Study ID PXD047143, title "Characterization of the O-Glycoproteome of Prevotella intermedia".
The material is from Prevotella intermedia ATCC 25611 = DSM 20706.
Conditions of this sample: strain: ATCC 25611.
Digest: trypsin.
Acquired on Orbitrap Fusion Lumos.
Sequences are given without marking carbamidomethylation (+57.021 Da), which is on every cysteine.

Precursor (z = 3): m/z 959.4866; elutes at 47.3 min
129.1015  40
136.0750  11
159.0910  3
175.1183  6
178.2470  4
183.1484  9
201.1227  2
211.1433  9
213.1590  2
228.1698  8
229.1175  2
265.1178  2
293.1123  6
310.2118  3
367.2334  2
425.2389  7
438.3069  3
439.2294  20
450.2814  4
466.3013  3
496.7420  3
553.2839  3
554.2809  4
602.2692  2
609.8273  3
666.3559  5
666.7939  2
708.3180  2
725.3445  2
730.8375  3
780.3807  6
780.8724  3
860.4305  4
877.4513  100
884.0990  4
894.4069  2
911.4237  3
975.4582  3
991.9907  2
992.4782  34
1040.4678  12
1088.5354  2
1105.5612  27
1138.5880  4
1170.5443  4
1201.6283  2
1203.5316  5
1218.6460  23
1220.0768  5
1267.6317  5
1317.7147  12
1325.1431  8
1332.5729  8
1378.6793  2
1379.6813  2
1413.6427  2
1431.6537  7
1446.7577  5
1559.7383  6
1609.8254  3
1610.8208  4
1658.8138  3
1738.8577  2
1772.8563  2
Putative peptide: VKPLVDENGWEYEVLLDPNSEFKR
Chance of being right: 98%
Other contenders: none
Calculated monoisotopic mass: 2875.4392 Da
Error: -0.4 ppm
Bond coverage: 14 of 23
Order not shown by the fragments: V1-K2, P3-L4, D6-W10, P18-N19, S20-E21, F22-K23
Identified fragments: imm Y at 136.0750 | imm W at 159.0910 | y_1 at 175.1183 | internal EV-CO at 201.1227 | b_2-NH3 at 211.1433 | internal LV at 213.1590 | b_2 at 228.1698 | internal EV at 229.1175 | internal EY-CO at 265.1178 | internal EY at 293.1123 | internal PLV at 310.2118 | internal PLVD at 425.2389 | b_4 at 438.3069 | y_7²⁺ at 439.2294 | y_3 at 450.2814 | y_8²⁺ at 496.7420 | y_9²⁺ at 553.2839 | internal PLVDE at 554.2809 | y_10²⁺ at 609.8273 | y_5 at 666.3559 | y_7-NH3 at 860.4305 | y_7 at 877.4513 | y_8-NH3 at 975.4582 | b_17-NH3²⁺ at 991.9907 | y_8 at 992.4782 | y_9-NH3 at 1088.5354 | y_9 at 1105.5612 | b_10 at 1138.5880 | y_19²⁺ at 1170.5443 | y_10-NH3 at 1201.6283 | y_10 at 1218.6460 | y_20²⁺ at 1220.0768 | b_11 at 1267.6317 | y_11 at 1317.7147 | y_22²⁺ at 1325.1431 | y_12 at 1446.7577 | b_13 at 1559.7383 | y_13 at 1609.8254 | y_13+i at 1610.8208 | b_14 at 1658.8138 | y_14 at 1738.8577